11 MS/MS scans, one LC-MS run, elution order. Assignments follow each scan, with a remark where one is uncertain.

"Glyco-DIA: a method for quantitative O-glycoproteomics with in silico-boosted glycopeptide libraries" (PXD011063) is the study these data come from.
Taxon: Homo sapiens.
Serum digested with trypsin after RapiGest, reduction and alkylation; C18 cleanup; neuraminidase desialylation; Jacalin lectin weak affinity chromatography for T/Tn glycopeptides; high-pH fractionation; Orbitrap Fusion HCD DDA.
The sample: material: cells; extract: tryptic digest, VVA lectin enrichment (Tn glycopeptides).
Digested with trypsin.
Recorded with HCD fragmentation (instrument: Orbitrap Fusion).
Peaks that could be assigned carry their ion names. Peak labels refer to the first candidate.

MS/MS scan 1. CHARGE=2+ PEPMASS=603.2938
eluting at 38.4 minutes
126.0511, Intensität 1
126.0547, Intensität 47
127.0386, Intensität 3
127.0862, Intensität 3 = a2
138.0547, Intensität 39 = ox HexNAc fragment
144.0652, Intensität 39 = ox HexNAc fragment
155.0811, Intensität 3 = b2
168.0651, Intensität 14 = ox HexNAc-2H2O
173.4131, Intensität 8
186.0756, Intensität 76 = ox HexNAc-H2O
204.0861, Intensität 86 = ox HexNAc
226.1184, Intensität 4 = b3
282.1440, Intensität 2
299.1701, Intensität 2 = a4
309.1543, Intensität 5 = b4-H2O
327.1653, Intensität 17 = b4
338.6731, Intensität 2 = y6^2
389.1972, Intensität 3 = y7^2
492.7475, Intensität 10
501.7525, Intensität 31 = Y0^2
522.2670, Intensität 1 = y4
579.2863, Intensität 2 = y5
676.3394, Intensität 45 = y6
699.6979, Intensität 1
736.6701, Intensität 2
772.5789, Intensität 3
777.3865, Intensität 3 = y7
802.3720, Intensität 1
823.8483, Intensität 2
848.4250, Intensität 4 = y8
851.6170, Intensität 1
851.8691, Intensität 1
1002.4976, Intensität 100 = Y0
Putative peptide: GPATPGPSYR plus O-linked sugar of composition HexNAc1 (+203.079 Da), site not determined
Probability correct: 90%

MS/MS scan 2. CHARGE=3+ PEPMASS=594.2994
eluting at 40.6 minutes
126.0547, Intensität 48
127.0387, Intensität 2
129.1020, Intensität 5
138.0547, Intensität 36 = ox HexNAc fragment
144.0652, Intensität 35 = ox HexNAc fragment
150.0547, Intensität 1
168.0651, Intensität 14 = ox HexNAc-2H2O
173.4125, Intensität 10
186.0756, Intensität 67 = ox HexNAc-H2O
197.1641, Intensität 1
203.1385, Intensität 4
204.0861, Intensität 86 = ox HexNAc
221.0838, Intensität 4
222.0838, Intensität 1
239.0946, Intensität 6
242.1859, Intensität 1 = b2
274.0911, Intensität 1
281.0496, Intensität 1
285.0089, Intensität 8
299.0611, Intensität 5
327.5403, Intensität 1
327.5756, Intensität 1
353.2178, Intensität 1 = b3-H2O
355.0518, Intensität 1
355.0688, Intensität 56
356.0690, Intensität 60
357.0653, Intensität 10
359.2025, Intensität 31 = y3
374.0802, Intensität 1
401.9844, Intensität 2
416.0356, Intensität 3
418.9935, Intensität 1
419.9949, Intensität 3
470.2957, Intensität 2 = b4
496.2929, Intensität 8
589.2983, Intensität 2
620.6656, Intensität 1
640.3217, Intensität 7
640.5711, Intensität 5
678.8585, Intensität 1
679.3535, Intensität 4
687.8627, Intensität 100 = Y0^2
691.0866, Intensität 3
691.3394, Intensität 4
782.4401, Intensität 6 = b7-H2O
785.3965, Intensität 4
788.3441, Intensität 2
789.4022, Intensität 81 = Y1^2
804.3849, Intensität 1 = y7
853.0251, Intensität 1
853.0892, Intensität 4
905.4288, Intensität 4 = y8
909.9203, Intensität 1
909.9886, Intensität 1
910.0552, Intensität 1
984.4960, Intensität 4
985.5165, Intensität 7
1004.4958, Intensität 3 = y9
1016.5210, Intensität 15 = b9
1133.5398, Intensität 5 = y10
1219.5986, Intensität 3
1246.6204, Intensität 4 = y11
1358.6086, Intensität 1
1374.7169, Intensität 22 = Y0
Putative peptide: KLEVTQTTDPSR plus O-linked sugar of composition HexNAc2 (+406.159 Da), site not determined
Probability correct: 90%

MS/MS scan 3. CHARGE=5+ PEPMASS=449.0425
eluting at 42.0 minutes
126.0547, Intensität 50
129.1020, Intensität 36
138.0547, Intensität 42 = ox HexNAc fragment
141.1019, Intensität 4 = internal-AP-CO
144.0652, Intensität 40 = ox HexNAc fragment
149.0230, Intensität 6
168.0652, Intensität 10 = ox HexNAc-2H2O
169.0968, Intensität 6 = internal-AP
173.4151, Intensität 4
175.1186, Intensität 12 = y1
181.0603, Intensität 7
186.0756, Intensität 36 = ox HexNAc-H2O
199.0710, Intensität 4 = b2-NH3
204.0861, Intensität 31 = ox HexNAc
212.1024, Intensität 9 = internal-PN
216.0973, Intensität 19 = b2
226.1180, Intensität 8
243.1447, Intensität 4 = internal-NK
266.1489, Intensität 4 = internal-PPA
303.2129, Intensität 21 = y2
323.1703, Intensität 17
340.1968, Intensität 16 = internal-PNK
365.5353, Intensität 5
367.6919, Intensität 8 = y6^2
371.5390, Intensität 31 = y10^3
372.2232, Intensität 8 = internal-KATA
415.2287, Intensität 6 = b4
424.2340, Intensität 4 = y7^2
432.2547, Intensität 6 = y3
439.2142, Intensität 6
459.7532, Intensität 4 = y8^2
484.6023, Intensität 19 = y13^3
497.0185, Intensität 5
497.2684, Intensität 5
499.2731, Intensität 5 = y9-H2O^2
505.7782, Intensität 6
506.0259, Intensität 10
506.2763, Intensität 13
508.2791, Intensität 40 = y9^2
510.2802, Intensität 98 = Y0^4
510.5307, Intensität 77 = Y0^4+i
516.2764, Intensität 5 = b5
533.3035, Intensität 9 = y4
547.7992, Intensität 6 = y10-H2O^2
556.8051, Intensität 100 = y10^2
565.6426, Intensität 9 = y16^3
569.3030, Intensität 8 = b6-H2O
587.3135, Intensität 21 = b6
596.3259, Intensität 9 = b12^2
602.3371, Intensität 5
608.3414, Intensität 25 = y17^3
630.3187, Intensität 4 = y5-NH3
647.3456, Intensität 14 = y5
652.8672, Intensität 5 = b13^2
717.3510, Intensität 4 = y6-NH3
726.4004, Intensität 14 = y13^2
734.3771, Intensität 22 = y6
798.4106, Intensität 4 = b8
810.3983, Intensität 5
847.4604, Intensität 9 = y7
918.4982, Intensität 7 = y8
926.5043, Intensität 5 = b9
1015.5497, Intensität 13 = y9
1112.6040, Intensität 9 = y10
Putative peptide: SQKATAPNKPPALSNTEKR + O-linked sugar of composition HexNAc1 (+203.079 Da) (site open)
Probability correct: 90%

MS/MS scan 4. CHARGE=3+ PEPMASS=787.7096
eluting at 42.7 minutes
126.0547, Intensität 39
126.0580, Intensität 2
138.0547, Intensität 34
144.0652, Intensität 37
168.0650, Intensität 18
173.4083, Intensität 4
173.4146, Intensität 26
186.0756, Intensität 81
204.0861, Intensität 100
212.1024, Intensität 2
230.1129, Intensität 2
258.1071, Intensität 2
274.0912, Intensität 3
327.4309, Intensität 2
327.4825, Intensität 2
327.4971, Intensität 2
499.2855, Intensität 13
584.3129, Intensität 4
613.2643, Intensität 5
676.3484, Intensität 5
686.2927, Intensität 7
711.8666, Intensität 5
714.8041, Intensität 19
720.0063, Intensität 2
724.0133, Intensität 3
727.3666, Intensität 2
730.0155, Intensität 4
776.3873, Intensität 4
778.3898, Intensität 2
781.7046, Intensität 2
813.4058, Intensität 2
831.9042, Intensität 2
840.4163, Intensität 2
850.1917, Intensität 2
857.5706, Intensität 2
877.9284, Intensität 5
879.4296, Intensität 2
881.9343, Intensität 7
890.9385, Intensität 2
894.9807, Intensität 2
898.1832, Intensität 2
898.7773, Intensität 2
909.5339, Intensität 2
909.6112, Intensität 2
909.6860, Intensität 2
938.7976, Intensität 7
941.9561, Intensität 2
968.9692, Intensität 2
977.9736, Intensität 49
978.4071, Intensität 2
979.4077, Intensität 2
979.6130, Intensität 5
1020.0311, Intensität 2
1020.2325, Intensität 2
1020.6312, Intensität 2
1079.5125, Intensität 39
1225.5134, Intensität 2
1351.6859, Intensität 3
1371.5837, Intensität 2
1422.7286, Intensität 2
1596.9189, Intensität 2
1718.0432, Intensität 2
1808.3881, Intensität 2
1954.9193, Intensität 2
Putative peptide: no reliable match

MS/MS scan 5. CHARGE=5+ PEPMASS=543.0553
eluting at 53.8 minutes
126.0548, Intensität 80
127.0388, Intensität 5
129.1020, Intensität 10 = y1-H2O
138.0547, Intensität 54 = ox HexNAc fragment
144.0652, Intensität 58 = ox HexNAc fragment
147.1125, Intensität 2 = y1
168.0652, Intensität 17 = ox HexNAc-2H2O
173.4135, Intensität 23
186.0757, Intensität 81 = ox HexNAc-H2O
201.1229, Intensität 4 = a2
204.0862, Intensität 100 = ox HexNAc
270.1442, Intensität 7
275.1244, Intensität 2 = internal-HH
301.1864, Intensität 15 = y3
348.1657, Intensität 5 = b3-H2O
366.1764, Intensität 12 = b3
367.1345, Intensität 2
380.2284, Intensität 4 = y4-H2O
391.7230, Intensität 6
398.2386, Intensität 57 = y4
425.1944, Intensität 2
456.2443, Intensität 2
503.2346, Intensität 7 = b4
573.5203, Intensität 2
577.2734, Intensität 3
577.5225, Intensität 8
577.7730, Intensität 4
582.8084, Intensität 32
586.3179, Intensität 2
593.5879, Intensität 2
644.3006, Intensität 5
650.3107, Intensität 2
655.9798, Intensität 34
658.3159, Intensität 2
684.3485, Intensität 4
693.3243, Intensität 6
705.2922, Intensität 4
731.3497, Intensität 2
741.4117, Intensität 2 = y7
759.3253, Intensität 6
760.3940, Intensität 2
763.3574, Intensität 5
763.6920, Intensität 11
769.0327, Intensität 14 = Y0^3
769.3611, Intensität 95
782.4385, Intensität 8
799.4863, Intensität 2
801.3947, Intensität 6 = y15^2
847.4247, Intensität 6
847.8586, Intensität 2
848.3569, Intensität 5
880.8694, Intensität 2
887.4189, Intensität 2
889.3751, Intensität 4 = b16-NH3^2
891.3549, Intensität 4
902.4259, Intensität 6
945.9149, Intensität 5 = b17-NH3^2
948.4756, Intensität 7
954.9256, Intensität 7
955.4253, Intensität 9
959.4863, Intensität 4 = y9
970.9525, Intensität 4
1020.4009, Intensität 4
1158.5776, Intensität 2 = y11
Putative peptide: DLHHSNGEEKAQSMETLPPGK plus O-linked sugar of composition HexNAc2 (+406.159 Da), site not determined
Probability correct: 90%

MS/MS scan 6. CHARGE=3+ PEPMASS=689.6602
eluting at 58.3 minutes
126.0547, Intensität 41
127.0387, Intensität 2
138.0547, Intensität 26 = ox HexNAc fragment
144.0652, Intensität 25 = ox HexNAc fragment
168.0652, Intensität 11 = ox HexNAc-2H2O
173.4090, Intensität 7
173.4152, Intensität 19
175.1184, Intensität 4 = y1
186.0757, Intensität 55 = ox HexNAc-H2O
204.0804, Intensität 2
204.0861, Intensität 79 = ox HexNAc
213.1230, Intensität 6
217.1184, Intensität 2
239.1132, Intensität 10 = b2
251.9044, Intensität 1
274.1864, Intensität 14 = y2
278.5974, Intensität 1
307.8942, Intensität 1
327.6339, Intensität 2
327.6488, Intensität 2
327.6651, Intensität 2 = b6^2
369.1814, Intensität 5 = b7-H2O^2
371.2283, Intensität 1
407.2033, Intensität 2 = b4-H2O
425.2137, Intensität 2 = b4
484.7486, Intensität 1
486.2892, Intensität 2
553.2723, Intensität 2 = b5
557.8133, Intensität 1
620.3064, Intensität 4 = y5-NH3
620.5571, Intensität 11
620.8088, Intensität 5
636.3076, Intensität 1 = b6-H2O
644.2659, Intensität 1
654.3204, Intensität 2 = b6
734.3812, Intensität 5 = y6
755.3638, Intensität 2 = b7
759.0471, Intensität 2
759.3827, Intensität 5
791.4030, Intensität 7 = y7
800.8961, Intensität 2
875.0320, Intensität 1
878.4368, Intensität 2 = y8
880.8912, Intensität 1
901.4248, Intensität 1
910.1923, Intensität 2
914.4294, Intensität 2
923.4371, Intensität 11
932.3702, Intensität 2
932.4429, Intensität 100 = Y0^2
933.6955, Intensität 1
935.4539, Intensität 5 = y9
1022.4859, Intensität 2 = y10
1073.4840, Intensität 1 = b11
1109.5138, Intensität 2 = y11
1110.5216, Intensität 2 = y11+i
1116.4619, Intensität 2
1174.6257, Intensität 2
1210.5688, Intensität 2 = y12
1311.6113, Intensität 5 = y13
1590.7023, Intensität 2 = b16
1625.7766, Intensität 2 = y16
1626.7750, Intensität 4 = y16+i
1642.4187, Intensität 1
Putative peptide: HTSVQTTSSGSGPFTDVR and O-linked sugar of composition HexNAc1 (+203.079 Da), position not fixed by the fragments
Probability correct: 90%

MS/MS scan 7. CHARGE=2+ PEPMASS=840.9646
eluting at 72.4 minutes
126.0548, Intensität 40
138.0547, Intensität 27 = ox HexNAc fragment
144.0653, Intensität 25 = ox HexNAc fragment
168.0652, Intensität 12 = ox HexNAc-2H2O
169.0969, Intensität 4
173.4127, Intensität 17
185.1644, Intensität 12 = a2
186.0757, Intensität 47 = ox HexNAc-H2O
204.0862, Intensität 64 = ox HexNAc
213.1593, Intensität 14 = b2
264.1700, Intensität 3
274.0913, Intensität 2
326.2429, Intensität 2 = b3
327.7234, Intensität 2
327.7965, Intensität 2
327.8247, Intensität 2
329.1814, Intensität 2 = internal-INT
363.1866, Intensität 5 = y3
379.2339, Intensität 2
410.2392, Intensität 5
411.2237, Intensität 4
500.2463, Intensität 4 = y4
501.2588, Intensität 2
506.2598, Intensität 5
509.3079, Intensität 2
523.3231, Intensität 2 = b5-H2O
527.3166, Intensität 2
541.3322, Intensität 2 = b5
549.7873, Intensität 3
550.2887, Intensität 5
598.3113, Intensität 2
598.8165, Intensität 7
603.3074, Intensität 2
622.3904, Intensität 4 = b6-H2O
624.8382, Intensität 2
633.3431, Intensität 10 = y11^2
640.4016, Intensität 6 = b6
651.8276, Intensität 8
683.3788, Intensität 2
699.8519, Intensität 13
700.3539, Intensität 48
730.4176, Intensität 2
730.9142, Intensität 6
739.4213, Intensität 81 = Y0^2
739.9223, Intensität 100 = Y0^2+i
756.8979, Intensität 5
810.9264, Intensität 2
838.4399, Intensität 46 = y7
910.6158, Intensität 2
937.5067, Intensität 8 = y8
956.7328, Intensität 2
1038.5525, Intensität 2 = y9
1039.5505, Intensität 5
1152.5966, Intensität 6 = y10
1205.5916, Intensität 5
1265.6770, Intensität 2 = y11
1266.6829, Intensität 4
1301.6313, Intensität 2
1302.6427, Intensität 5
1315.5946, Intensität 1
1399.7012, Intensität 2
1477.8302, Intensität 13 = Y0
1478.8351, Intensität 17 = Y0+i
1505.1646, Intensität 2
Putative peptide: IVINTVPQLHSEK with O-linked sugar of composition HexNAc1 (+203.079 Da); the site is not settled
Probability correct: 90%

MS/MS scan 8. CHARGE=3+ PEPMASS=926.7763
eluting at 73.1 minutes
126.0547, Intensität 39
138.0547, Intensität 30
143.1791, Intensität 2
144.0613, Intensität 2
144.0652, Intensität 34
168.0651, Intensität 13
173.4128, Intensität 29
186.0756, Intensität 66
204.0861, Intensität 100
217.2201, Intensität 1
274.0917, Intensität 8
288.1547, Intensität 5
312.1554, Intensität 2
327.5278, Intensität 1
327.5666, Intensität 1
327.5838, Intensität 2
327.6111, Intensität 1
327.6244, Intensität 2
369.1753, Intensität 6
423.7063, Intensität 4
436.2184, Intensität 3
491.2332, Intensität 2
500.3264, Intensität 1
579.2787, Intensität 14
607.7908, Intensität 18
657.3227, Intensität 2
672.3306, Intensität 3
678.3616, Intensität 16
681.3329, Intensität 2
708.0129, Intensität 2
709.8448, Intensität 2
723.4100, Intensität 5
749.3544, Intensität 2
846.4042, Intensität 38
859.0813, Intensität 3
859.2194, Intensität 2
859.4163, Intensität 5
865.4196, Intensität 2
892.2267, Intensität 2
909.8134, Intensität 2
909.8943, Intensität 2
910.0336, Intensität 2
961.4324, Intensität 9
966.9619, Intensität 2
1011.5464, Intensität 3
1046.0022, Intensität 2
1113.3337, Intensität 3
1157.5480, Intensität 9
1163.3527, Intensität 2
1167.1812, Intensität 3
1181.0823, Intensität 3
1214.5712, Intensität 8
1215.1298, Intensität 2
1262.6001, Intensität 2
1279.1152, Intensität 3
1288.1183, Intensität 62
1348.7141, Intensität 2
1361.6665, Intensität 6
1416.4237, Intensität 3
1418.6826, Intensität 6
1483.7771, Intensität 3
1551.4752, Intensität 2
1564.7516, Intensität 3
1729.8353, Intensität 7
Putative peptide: unassigned

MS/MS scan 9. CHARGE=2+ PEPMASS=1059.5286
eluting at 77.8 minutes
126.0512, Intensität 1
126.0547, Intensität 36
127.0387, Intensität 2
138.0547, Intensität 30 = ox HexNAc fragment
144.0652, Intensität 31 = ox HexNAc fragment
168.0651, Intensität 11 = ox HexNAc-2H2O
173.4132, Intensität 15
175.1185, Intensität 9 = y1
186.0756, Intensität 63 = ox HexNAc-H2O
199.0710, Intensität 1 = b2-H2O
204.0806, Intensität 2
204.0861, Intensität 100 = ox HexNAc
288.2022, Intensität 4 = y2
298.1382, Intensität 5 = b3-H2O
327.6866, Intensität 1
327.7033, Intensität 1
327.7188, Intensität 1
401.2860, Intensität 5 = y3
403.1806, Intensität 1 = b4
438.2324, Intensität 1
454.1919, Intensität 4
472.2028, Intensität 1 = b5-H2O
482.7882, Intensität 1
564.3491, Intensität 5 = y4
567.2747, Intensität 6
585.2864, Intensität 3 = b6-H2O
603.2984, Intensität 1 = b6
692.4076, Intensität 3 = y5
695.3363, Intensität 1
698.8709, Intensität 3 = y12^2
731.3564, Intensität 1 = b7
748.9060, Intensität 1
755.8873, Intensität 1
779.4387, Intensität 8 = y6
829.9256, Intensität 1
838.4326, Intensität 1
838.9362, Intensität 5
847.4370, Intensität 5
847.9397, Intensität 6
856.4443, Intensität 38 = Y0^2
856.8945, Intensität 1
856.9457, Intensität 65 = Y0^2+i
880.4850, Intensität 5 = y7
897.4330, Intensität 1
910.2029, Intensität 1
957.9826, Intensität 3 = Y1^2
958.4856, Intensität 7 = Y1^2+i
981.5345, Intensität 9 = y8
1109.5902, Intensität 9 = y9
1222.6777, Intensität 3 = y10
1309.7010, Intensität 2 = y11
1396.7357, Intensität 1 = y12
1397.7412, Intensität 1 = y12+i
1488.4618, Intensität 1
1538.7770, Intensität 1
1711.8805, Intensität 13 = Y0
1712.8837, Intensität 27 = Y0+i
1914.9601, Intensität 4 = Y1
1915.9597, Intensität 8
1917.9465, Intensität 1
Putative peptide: ESVSSLQTTSQYLIR with O-linked sugar of composition HexNAc2 (+406.159 Da); the site is not settled
Probability correct: 90%

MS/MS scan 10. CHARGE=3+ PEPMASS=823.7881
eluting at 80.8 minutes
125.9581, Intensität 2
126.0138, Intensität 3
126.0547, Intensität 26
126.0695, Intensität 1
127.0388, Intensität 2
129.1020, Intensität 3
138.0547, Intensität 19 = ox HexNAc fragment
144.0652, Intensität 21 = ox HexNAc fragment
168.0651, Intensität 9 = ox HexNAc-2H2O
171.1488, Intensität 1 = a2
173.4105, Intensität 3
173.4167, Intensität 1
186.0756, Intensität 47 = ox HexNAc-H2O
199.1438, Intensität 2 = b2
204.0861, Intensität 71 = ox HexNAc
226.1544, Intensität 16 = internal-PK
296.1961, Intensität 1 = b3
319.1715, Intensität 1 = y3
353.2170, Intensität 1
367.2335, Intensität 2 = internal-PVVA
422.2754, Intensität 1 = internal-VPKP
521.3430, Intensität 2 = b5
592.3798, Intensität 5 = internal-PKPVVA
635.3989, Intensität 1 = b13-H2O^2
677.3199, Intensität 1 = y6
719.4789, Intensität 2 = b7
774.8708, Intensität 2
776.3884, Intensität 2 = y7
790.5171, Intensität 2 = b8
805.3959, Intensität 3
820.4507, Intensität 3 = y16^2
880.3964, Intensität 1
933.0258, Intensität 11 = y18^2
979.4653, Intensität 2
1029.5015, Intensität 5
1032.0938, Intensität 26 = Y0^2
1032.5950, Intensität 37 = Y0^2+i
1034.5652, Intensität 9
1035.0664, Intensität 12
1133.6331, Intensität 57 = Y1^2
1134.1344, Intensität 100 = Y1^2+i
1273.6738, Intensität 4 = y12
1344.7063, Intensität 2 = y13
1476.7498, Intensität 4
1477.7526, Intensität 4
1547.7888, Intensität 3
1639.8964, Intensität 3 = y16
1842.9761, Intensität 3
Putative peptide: VVPKPVVAPTLSVVQTEGSR and O-linked sugar of composition HexNAc2 (+406.159 Da), position not fixed by the fragments
Probability correct: 90%

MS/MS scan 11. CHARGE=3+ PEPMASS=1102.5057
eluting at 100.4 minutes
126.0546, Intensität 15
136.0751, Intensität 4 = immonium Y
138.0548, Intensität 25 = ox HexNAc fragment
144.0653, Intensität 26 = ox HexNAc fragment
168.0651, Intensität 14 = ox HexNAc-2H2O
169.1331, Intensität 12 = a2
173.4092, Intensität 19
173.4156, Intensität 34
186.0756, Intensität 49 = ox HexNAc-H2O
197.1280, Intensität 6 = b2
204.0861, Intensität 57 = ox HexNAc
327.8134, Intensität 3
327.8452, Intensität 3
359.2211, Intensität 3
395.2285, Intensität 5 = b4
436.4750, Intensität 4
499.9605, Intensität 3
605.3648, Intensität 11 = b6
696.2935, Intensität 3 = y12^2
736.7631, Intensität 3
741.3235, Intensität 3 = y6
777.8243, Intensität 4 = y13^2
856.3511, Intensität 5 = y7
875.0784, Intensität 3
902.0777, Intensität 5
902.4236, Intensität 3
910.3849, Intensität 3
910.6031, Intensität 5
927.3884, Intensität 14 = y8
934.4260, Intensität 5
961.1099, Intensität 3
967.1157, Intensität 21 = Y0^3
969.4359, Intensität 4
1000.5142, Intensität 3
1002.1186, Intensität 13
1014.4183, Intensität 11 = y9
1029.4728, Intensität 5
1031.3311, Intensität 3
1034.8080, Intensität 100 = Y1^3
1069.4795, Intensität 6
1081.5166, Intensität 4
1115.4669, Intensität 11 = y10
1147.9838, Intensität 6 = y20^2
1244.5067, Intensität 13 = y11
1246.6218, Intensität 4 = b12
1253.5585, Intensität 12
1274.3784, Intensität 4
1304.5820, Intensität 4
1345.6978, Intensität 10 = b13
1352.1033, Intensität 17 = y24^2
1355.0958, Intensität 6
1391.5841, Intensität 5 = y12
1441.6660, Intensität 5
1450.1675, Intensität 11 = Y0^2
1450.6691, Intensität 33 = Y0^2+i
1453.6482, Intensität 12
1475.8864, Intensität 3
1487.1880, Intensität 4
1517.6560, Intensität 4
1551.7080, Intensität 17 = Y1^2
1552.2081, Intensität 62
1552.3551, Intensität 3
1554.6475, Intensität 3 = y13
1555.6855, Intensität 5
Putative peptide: VPPTPLPTNDVDVYFETSADDNEHAR and O-linked sugar of composition HexNAc2 (+406.159 Da), position not fixed by the fragments
Probability correct: 90%